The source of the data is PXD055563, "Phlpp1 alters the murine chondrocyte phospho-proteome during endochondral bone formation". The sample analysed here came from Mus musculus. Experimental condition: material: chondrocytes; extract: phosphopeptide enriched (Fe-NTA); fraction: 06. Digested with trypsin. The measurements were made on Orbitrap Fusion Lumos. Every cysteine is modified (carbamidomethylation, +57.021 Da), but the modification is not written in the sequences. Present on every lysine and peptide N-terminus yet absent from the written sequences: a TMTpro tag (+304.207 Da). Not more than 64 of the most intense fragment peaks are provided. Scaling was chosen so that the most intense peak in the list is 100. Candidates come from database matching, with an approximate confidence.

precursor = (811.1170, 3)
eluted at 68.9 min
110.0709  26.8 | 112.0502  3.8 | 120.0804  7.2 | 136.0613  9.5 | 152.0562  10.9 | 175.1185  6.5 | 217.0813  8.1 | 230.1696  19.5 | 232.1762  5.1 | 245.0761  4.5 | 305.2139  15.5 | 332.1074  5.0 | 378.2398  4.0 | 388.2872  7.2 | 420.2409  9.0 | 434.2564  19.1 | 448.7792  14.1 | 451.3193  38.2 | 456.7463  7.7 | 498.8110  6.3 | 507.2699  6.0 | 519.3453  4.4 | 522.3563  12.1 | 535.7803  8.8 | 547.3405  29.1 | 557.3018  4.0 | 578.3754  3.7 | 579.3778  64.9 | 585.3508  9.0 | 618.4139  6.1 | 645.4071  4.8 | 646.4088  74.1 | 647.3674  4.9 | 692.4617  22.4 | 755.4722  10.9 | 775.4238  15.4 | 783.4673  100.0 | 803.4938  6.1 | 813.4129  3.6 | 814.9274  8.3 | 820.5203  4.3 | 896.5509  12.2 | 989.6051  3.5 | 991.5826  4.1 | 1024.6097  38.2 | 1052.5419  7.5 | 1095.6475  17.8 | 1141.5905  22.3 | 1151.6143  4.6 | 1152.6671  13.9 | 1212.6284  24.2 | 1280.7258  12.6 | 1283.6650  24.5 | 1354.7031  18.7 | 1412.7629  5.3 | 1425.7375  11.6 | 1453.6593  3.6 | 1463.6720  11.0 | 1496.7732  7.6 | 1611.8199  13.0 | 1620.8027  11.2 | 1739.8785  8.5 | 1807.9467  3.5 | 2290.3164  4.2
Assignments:
y1 +K 451.3193
y2 +A 522.3563
y3 +G 579.3778
y4 +I 692.4617
y5 +Q 820.5203
y7 +GN 991.5826
y8 +C 1151.6143
b1 +E 434.2564
b2 +I 547.3405
b3 +V 646.4088
b4 +H 783.4673
b5 +I 896.5509
b5++ 448.7792
b6 +Q 1024.6097
b7 +A 1095.6475
b8 +G 1152.6671
b9 +Q 1280.7258
b12 +CGN 1611.8199
b13 +Q 1739.8785
y5-NH3 803.4938
a2 519.3453
a3 618.4139
a4 755.4722
immonium H 110.0709
cleaved tag 305.2139
Likeliest peptide: EIVHIQAGQCGNQIGAK - low, 50%; EIVHLQAGQCGNQIGAK - low, 50%
Mass alone cannot separate the I and L versions.